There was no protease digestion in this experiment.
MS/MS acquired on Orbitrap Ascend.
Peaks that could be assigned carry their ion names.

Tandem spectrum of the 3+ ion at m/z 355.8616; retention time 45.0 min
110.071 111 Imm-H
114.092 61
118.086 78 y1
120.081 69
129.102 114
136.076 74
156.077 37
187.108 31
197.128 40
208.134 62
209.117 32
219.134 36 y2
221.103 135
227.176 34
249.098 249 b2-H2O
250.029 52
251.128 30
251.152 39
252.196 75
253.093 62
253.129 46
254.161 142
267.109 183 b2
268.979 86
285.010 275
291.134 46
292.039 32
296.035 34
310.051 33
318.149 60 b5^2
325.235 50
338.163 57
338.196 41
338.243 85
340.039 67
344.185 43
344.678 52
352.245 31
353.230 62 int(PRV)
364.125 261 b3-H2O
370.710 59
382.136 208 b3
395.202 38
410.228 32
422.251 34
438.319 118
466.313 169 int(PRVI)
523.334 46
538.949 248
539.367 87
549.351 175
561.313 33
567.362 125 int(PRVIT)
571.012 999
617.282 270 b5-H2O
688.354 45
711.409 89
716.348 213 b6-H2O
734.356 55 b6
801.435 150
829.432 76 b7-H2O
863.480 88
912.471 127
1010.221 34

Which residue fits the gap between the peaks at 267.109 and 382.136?
It works out to 115.027, which fits aspartate (D) (residue mass 115.027).

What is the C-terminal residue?
Valine (V)

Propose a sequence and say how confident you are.
* EHDPRVITV	0.99

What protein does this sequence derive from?
Dehydrogenase/reductase SDR family member 12 (DHRS12, A0PJE2), residues 165 to 173.

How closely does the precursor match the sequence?
The m/z should be 355.8611 in theory, so the error is +1.4 ppm.

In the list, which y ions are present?
y1 and y2.